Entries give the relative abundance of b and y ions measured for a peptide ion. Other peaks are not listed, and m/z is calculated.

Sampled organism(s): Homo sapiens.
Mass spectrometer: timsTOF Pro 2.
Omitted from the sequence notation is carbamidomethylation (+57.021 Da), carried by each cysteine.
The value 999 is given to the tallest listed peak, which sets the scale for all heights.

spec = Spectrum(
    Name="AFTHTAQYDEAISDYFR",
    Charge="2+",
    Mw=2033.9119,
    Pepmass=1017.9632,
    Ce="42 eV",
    peak_list=[(485.251, 999, "y3"), (558.267, 262, "b5"), (629.304, 407, "b6"), (920.426, 456, "b8"), (1477.659, 107, "y12"), (1578.707, 97, "y13")]
)

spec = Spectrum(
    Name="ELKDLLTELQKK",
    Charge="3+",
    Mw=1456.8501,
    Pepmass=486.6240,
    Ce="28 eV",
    peak_list=[(516.350, 999, "y4"), (645.393, 419, "y5"), (746.441, 370, "y6"), (813.472, 161, "b7"), (972.609, 886, "y8")]
)

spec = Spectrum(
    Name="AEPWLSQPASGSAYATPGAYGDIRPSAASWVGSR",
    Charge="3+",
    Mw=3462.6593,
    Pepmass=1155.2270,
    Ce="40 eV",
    peak_list=[(597.303, 467, "b5"), (684.335, 451, "b6"), (812.394, 370, "b7"), (923.963, 548, "y18²⁺"), (1091.537, 999, "y21²⁺"), (1326.644, 177, "y27²⁺")]
)

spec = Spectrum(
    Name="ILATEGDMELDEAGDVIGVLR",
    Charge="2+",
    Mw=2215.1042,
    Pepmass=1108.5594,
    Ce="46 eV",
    peak_list=[(288.203, 999, "y2"), (399.260, 117, "b4"), (444.293, 234, "y4"), (528.303, 138, "b5"), (557.377, 319, "y5"), (656.445, 478, "y6"), (700.351, 457, "b7"), (828.494, 531, "y8"), (831.392, 276, "b8"), (899.531, 425, "y9"), (1028.573, 244, "y10"), (1073.518, 106, "b10"), (1143.600, 468, "y11"), (1256.684, 159, "y12"), (1385.727, 330, "y13"), (1388.625, 553, "b13"), (1560.673, 457, "b15"), (1631.795, 234, "y15"), (1659.742, 128, "b16"), (1688.816, 500, "y16")]
)

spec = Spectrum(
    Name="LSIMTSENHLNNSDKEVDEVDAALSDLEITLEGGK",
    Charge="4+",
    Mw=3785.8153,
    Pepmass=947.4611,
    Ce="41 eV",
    peak_list=[(261.156, 533, "y3"), (314.207, 411, "b3"), (390.198, 477, "y4"), (503.282, 511, "y5"), (546.296, 444, "b5"), (604.330, 488, "y6"), (637.846, 755, "y12²⁺"), (717.414, 400, "y7"), (846.457, 400, "y8"), (959.541, 111, "y9"), (1014.471, 111, "b18²⁺"), (1074.568, 999, "y10"), (1078.992, 466, "b19²⁺"), (1161.600, 677, "y11"), (1186.040, 644, "b21²⁺"), (1221.558, 266, "b22²⁺"), (1240.599, 677, "b11"), (1257.077, 877, "b23²⁺"), (1313.619, 155, "b24²⁺"), (1345.721, 300, "y13"), (1414.648, 810, "b26²⁺"), (1556.701, 300, "b14"), (1621.271, 244, "y30²⁺"), (1684.796, 289, "b15")]
)

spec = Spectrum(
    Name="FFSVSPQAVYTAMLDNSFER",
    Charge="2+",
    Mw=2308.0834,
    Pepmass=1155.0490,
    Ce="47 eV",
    peak_list=[(538.262, 228, "y4"), (568.277, 561, "b5"), (767.332, 736, "y6"), (864.425, 193, "b8"), (1011.456, 999, "y8"), (1082.494, 648, "y9"), (1183.541, 193, "y10"), (1346.604, 806, "y11"), (1445.673, 491, "y12")]
)